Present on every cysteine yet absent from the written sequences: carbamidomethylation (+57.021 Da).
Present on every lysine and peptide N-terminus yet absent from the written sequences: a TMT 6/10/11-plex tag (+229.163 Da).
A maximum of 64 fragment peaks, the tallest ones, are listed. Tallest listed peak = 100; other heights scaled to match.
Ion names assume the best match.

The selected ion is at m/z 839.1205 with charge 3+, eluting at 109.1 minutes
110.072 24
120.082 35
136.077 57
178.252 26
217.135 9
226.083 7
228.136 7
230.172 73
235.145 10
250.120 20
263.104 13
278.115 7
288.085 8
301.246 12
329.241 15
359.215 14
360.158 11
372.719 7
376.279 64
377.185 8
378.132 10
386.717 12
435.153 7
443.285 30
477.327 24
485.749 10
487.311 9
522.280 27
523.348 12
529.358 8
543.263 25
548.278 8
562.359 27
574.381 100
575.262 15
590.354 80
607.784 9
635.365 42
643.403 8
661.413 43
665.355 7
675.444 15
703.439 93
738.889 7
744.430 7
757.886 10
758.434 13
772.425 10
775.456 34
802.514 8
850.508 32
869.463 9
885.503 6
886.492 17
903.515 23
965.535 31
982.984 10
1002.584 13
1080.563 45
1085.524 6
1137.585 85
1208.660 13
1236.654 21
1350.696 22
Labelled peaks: 376.279 -> y1+ +K | 477.327 -> y2+ +T | 574.381 -> y3+ +P | 661.413 -> y4+ +S | 775.456 -> y5+ +N | 903.515 -> y6+ +Q | 1002.584 -> y7+ +V | 329.241 -> b1+ +V | 443.285 -> b2+ +N | 590.354 -> b3+ +F | 703.439 -> b4+ +I | 850.508 -> b5+ +F | 965.535 -> b6+ +D | 1080.563 -> b7+ +D | 1137.585 -> b8+ +G | 1236.654 -> b9+ +V | 1350.696 -> b10+ +N | 643.403 -> y4-H2O+ | 758.434 -> y5-NH3+ | 885.503 -> y6-H2O+ | 886.492 -> y6-NH3+ | 301.246 -> a1+ | 562.359 -> a3+ | 675.444 -> a4+ | 1208.660 -> a9+ | 228.136 -> int. VQ | 250.120 -> int. NY-CO | 263.104 -> int. FD | 278.115 -> int. NY | 288.085 -> int. DDG | 377.185 -> int. VNY | 378.132 -> int. FDD | 435.153 -> int. FDDG | 120.082 -> Imm-F | 136.077 -> Imm-Y | 230.172 -> intact tag
Candidate peptides: {"VNFIFDDGVNYVQNSPTK": "very high, 99%"}
PTMs: only the fixed ones
Formula: C109[13C]8H177N25[15N]2O34
Theoretical neutral mass: 2514.3160 Da
Precursor mass error: +9.4 ppm
Bond coverage: 17 of 17
Organism: Desulfitobacterium hafniense

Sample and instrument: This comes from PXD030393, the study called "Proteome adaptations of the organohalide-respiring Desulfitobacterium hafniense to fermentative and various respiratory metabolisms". Sampled organism(s): Desulfitobacterium hafniense DCB-2. Conditions of this sample: strain: DCB-2; material: cells; extract: OFF-Gel peptide fraction; fraction: 01. Digestion of the proteins employed trypsin. The spectra come from Orbitrap Fusion Lumos, and fragmentation was by HCD.